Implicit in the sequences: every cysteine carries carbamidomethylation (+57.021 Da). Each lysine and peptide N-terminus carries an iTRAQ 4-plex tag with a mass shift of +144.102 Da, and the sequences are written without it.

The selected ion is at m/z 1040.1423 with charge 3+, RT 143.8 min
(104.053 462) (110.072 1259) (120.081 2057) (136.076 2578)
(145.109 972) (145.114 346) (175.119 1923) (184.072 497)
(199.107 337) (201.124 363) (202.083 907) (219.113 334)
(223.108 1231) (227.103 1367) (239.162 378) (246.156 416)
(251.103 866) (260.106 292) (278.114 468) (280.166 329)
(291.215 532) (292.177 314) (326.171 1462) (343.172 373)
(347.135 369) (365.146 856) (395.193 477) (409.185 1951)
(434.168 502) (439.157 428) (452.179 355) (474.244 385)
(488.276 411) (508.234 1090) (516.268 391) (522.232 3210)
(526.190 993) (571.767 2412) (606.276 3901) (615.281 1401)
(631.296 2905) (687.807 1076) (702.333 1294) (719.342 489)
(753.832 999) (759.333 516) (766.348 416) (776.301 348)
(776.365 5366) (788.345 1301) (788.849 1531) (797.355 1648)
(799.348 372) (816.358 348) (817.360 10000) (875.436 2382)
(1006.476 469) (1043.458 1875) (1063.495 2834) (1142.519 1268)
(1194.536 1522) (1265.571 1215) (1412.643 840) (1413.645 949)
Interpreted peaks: imm. M (104.053), imm. H (110.072), imm. F (120.081), imm. Y (136.076), tag ion (145.109), y1 (175.119), int NS-H2O (184.072), int PE-CO (199.107), int SI (201.124), int NS (202.083), int FA (219.113), int SY-CO (223.108), int PE (227.103), y2 (246.156), int SY (251.103), int AMG (260.106), int YN (278.114), b1 (292.177), int PEV (326.171), y3-NH3 (343.172), int SYN-H2O (347.135), int SYN (365.146), b6++ (409.185), int HDAD (439.157), int SYNS (452.179), y4 (474.244), a3 (488.276), b3 (516.268), b8++ (522.232), b9++ (571.767), b10-H2O++ (606.276), b10++ (615.281), b4 (631.296), b11-H2O++ (687.807), b5 (702.333), y7 (719.342), b12++ (753.832), y8-NH3 (759.333), y8 (776.365), b13-H2O++ (788.345), b13-H2O++ 13C (788.849), b13++ (797.355), b6-H2O (799.348), b6 (817.360), y9 (875.436), y10 (1006.476), b8 (1043.458), y11 (1063.495), b9 (1142.519), y12 (1194.536), y13 (1265.571), y14 (1412.643), y14 13C (1413.645)
Proposed peptide: FSHDADPEVSYNSIFAMGMVGSGTNNAR
Match confidence: secure, 99%
Modified residues: only the fixed ones | Mass error: +0.3 ppm | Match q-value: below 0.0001 | Species: Mus musculus | Measured neutral mass: 3117.405 Da | Order taken from the database: S2-H3, P7-E8, Y11-N12, S22-T24

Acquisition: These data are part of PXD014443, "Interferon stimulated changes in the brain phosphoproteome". Species of origin: Mus musculus. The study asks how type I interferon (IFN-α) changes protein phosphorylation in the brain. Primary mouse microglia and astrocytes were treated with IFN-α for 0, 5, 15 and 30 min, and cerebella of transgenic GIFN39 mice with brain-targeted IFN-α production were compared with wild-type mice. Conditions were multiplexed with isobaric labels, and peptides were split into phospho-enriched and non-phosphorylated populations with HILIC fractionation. Experimental condition: material: primary astrocytes; extract: singly phosphorylated peptides; fraction: 2. Proteins were proteolysed with trypsin. Acquisition instrument: Q Exactive.